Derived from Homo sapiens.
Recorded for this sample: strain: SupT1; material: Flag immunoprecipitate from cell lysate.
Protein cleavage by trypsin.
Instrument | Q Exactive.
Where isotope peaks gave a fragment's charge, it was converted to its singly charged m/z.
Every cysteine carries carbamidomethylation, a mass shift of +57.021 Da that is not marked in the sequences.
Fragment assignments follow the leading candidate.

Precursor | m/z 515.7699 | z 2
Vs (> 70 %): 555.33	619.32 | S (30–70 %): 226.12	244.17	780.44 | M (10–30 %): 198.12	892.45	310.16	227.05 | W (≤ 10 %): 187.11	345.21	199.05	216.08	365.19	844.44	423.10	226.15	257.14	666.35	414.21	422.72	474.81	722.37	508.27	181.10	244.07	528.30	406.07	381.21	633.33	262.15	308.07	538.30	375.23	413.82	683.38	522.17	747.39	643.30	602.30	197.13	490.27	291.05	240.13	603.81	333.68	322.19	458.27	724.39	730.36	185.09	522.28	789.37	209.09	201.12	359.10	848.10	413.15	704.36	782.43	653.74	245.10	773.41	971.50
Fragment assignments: b2 (187.11) | y2 (262.15) | y5(2+) (310.16) | y6-H2O(2+) (365.19) | y3 (375.23) | y7-NH3(2+) (414.21) | y7(2+) (422.72) | y4-CH4SO (458.27) | y4 (522.28) | y5-CH4SO (555.33) | y5-NH3 (602.30) | y5 (619.32) | y6-CH4SO (683.38) | y6-NH3 (730.36) | y6 (747.39) | y7-CH4SO (780.44) | y7 (844.44)
Call: VSPQPM(+15.99)ISR
Match confidence: very strong, 99%
PTMs: oxidation on M6; Precursor mass error: -2.4 ppm; Matched intensity: 52%; Source protein: SLAIN motif-containing protein 2 (SLAIN2, Q9P270); Organism: Homo sapiens; Precursor neutral mass: 1029.525 Da; Order not shown by the fragments: V1-S2, S8-R9